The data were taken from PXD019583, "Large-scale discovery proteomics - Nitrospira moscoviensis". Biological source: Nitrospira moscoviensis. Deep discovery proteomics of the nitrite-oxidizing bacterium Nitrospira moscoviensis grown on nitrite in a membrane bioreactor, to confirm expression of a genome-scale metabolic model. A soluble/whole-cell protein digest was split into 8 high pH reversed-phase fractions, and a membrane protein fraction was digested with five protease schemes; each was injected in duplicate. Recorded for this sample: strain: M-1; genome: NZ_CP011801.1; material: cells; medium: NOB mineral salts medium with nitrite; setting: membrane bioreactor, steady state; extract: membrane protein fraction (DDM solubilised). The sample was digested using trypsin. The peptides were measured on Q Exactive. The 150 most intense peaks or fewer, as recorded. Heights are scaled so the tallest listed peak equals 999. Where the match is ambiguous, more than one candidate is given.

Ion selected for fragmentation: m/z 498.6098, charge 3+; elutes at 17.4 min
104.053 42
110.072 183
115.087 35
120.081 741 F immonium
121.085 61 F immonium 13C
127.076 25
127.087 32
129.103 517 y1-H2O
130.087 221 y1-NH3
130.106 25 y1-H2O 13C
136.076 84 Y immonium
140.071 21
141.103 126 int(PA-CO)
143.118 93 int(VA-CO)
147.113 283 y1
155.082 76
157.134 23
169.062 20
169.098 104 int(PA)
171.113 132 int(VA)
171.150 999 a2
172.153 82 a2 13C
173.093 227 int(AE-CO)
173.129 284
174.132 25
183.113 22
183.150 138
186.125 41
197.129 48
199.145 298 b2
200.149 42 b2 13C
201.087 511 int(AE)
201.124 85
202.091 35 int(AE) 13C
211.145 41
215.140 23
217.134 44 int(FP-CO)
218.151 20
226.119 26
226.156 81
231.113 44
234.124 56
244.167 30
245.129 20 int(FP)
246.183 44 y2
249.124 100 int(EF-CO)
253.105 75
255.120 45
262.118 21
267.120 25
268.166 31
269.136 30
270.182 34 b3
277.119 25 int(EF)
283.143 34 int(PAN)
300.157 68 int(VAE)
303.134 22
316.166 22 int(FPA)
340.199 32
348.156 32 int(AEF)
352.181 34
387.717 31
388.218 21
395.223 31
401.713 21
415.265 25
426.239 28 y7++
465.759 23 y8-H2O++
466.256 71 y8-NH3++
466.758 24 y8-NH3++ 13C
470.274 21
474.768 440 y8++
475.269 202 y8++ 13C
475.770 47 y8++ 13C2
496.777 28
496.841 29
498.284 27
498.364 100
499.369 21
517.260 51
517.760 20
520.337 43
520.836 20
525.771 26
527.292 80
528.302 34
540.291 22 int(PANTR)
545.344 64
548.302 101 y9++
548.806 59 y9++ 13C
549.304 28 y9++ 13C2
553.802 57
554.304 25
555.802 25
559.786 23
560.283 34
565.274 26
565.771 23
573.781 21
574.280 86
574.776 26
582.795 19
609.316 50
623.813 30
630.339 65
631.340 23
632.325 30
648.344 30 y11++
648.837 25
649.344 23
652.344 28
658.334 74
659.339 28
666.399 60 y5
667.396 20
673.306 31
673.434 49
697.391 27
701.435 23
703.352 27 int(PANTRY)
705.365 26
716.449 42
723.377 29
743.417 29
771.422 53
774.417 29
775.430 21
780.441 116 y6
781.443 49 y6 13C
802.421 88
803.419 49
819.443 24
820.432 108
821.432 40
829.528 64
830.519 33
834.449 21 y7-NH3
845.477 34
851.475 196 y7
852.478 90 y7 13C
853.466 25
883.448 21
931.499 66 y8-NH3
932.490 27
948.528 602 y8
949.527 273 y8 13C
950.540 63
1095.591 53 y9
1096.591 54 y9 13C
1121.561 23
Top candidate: VVAEFPANTRYVK
P(correct): 99%
Also possible: -
Modifications: none | Elemental formula: C69H108N18O19 | Theoretical neutral mass: 1492.8038 Da | Error: +2.5 ppm | Matched intensity: 65% | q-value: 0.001 | Residues the ladder does not order: T9-Y11